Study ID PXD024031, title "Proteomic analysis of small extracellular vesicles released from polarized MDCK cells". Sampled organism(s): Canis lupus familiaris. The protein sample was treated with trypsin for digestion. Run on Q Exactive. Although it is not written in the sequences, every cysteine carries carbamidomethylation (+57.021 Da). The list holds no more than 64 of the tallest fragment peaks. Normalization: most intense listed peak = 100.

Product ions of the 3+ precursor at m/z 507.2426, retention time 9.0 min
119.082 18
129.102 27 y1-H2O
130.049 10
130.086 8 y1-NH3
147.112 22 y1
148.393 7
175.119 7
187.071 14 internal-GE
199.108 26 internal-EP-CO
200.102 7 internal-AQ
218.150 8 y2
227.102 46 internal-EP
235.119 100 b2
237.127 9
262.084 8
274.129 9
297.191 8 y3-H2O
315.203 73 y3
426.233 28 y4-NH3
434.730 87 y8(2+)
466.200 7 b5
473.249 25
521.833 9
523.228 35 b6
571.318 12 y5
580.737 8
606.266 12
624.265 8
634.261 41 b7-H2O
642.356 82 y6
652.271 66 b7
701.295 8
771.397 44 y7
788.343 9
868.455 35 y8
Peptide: HPSGSGEPEAQQPAK (confidence 0.99)
Modified residues: none | Elemental formula: C63H98N20O24 | Monoisotopic mass: 1518.7063 Da | Mass error: -0.2 ppm | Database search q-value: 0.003 | Neutral mass: 1518.706 Da